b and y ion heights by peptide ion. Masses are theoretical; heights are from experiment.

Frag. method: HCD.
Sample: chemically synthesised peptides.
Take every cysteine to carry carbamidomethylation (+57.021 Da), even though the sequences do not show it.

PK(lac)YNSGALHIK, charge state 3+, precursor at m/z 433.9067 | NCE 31
147.113 100 y1
199.132 32 y3++
255.674 29 y4++
260.197 51 y2
288.145 23 b4++
291.192 29 y5++
298.176 89 b2
319.703 27 y6++
331.661 23 b5++
363.219 11 y7++
395.690 5 b7++
397.256 74 y3
461.239 39 b3
510.340 87 y4
520.762 22 b9++
575.282 86 b4
577.304 10 b10++
581.377 60 y5
638.398 65 y6
662.314 3 b5
719.336 18 b6
725.430 12 y7
790.373 5 b7
839.473 3 y8
903.457 11 b8

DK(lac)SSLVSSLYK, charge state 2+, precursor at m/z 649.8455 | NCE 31
147.113 76 y1
299.166 2 y5++
310.176 18 y2
316.150 59 b2
403.182 26 b3
423.260 4 y3
492.274 4 y9++
510.292 16 y4
576.793 3 b10++
592.332 4 y10++
597.324 42 y5
603.298 5 b5
696.393 23 y6
789.399 8 b7
809.477 13 y7
896.509 36 y8
983.541 100 y9
1152.578 5 b10

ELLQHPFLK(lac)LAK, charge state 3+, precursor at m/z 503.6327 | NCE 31
147.113 24 y1
166.121 1 y3++
218.150 19 y2
243.134 10 b2
266.179 1 y4++
311.171 1 b5++
322.721 1 y5++
331.234 13 y3
356.218 1 b3
396.255 1 y6++
444.781 31 y7++
484.277 1 b4
513.311 41 y8++
531.350 20 y4
577.340 11 y9++
621.336 1 b5
633.882 32 y10++
644.434 12 y5
690.424 5 y11++
718.388 1 b6
791.503 16 y6
888.555 100 y7
978.541 1 b8
1025.614 9 y8
1178.657 1 b9

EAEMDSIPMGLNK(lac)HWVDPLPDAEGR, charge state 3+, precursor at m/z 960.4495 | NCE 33
175.119 28 y1
201.087 24 b2
232.140 12 y2
274.127 8 y5++
330.130 15 b3
432.220 26 y4
644.300 27 y6
696.339 6 y12++
854.437 100 y8
938.471 18 y16++
969.464 22 y9
1052.518 76 y18++
1068.532 18 y10
1254.611 21 y11
1391.670 14 y12

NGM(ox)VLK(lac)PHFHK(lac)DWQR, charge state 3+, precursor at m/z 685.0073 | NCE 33
172.072 10 b2
175.119 25 y1
319.107 28 b3
418.175 3 b4
471.233 4 y6++
489.257 26 y3
604.284 10 y4
613.297 37 y8++
661.823 100 y9++
761.881 32 y10++
804.400 21 y5
818.423 34 y11++
867.957 37 y12++
941.459 32 y6
941.475 32 y13++
1088.527 31 y7
1225.586 7 y8
1322.639 38 y9

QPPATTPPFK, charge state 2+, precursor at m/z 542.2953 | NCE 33
147.113 29 y1
226.119 7 b2
294.181 5 y2
391.234 14 y3
429.740 22 y8++
478.266 5 y9++
488.287 100 y4
495.256 1 b5
589.334 21 y5
690.382 23 y6
761.419 22 y7
858.472 99 y8
937.478 2 b9

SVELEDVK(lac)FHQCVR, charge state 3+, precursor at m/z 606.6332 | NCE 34
175.119 73 y1
187.108 100 b2
274.187 10 y2
316.150 27 b3
429.234 10 b4
558.277 6 b5
562.277 11 y4

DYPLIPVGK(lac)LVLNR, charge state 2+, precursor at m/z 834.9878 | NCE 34
175.119 4 y1
279.098 7 b2
289.162 2 y2
376.150 22 b3
402.246 2 y3
489.234 9 b4
501.314 1 y4
534.332 4 y9++
590.874 1 y10++
602.318 2 b5
614.398 2 y5
814.515 1 y6
871.536 5 y7
970.604 3 y8
1067.657 100 y9
1180.741 7 y10
1293.825 2 y11
1390.878 3 y12

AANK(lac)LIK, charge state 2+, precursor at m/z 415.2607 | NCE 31
143.081 77 b2
147.113 81 y1
257.124 3 b3
260.197 22 y2
287.202 1 y4++
342.208 3 b6++
344.224 4 y5++
373.281 23 y3
379.742 11 y6++
457.241 17 b4
570.325 7 b5
573.397 19 y4
683.409 3 b6
687.440 100 y5
758.477 51 y6

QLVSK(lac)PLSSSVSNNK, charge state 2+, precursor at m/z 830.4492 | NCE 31
147.113 6 y1
242.150 43 b2
261.156 4 y2
341.218 26 b3
375.199 4 y3
428.250 5 b4
462.231 13 y4
516.770 5 y10++
561.299 8 y5
616.828 6 y11++
628.366 2 b5
648.331 5 y6
660.344 1 y12++
709.878 1 y13++
735.363 9 y7
757.396 1 b14++
822.395 17 y8
935.479 4 y9
1032.532 100 y10
1099.599 1 b10
1232.648 7 y11
1285.700 1 b12
1319.680 21 y12
1418.749 8 y13

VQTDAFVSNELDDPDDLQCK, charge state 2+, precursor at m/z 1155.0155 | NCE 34
147.113 13 y1
228.134 51 b2
307.143 30 y2
329.182 15 b3
548.286 21 y4
663.313 30 y5
875.393 100 y7
990.420 22 y8